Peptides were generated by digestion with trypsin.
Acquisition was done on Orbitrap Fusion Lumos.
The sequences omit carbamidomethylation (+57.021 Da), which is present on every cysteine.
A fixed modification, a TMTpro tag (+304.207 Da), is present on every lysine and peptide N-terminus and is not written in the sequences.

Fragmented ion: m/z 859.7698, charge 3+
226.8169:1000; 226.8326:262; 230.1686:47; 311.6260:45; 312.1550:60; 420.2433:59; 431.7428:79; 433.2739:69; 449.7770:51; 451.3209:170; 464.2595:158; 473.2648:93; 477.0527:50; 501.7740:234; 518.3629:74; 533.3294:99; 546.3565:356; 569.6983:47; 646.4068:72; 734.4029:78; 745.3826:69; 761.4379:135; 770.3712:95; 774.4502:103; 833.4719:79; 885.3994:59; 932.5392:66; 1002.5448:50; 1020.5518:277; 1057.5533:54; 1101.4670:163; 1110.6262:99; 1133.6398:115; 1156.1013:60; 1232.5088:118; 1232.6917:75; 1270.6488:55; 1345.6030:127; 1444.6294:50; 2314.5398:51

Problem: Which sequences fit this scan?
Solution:
1. LDIDTTGLVLMTDDGQWSHR [0.99]

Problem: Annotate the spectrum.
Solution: y6 770.3712; y7 885.3994; y9 1101.4670; y10 1232.5088; y11 1345.6030; b2 533.3294; b3 646.4068; b4 761.4379; b7 1020.5518; b8 1133.6398; b9 1232.6917; b7-H2O 1002.5448

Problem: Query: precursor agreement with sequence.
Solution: Taking 859.7695 as the calculated m/z, the error equals +0.4 ppm.

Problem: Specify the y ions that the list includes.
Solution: y6, y7, y9, y10 and y11.

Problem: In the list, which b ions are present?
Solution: b2, b3, b4, b7, b8 and b9.